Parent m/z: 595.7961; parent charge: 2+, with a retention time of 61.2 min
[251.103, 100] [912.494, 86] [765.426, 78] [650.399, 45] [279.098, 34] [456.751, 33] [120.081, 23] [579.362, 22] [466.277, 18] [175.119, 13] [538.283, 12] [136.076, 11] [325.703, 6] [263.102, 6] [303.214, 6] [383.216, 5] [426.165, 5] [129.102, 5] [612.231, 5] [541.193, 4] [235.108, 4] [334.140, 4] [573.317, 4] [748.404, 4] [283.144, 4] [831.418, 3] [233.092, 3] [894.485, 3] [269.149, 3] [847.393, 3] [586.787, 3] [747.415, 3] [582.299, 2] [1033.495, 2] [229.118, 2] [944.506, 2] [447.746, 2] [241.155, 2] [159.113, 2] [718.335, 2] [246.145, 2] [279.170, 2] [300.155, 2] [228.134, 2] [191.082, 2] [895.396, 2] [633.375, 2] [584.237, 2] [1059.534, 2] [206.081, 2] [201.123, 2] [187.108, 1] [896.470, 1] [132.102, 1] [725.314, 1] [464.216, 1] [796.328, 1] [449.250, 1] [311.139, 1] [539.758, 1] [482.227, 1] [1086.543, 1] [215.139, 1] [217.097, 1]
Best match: DYFDALYKR
Reliability: secure, 99%
Formula: C56H79N13O16
Theoretical neutral mass: 1189.5768 Da
Explained intensity: 90%
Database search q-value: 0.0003
From protein: Alpha-mannosidase 2x (MAN2A2, P49641)
Organism: Homo sapiens
Neutral mass: 1189.578 Da
Residues whose order the peaks leave open: none
Annotated peaks: 120.081 = F immonium; 136.076 = Y immonium; 175.119 = y1; 235.108 = internal-FD-CO; 251.103 = a2; 263.102 = internal-FD; 279.098 = b2; 283.144 = internal-YF-CO; 300.155 = internal-DAL; 303.214 = y2; 311.139 = internal-YF; 325.703 = y5^2; 334.140 = internal-FDA; 383.216 = y6^2; 426.165 = b3; 447.746 = y7-H2O^2; 449.250 = y3-NH3; 456.751 = y7^2; 466.277 = y3; 538.283 = y8^2; 541.193 = b4; 579.362 = y4; 584.237 = a5; 586.787 = precursor-H2O^2; 612.231 = b5; 633.375 = y5-NH3; 650.399 = y5; 725.314 = b6; 747.415 = y6-H2O; 748.404 = y6-NH3; 765.426 = y6; 894.485 = y7-H2O; 912.494 = y7

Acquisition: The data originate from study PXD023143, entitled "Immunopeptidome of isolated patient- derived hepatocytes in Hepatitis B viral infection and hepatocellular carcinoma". Sample from Homo sapiens. Conditions of this sample: extract: HLA-I bound peptides (immunoprecipitation). The spectra come from peptides that were not subjected to protease digestion. Acquisition details: instrument Orbitrap Fusion Lumos, fragmentation HCD.